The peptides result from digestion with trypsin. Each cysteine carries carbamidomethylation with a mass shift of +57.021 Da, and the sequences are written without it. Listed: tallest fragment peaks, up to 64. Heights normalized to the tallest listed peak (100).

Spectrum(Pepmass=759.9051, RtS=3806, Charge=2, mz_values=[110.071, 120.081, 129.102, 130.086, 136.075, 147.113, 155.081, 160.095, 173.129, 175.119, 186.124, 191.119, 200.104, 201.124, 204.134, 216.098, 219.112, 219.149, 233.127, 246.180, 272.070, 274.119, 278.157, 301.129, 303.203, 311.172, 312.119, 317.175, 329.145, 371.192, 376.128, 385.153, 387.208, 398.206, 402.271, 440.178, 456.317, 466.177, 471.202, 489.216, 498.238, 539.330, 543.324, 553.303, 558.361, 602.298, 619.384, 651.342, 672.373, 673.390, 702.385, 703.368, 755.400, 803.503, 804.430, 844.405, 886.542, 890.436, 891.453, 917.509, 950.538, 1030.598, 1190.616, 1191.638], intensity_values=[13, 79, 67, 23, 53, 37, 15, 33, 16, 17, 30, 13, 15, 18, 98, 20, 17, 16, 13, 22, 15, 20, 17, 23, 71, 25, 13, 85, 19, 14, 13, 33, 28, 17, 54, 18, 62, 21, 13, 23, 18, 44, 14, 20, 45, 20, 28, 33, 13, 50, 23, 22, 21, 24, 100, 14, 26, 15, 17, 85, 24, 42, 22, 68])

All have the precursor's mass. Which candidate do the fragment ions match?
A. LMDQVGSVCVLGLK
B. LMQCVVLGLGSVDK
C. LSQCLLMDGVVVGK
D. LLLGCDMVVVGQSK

LSQCLLMDGVVVGK, option C. b and y ions with a match: 2 for A, 2 for B, 14 for C and 2 for D.

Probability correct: 99%
Ions assigned:
  147.113 y1
  204.134 y2
  303.203 y3
  402.271 y4
  558.361 y6
  673.390 y7
  804.430 y8
  917.509 y9
  1030.598 y10
  1190.616 y11
  703.368 y13++
  201.124 b2
  489.216 b4
  602.298 b5
  129.102 y1-H2O
  130.086 y1-NH3
  186.124 y2-H2O
  651.342 y12-NH3++
  311.172 b3-H2O
  471.202 b4-H2O
  173.129 a2
  216.098 int SQ
  371.192 int DGVV
  376.128 int SQC
  387.208 int CLL